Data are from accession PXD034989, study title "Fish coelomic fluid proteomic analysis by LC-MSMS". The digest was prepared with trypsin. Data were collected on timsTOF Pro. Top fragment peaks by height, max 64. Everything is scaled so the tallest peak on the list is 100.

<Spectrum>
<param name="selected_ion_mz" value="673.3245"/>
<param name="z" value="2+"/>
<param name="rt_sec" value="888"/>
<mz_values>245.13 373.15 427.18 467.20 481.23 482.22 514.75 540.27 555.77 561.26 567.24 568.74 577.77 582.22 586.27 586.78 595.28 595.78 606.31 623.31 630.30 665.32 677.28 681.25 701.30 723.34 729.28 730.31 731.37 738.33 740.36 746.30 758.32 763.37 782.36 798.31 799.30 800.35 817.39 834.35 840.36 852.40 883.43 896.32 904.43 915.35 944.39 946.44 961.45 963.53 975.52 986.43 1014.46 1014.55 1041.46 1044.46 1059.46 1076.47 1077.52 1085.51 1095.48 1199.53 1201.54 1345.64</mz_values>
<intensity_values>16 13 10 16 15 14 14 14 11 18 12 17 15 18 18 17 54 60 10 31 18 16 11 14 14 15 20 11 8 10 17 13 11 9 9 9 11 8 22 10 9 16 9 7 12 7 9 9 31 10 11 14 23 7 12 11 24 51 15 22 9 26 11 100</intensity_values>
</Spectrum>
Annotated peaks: y9(2+) 481.23, b7 586.27, y11(2+) 595.28, y5 623.31, b8 723.34, y7 817.39, y8 904.43, y9 961.45, b10 1014.46, y10-NH3 1059.46, y10 1076.47, b11 1085.51, b12 1199.53, prec 1345.64
Peptide: GVLDGSGHQYANK
ID confidence: very high
Calculated mass: 1344.6422 Da; Precursor error: -5.8 ppm; Explained intensity: 40%; Bonds covered: 10 of 12; Neutral mass: 1344.634 Da; Order not fixed by the main ion series: G1-V2, Q9-Y10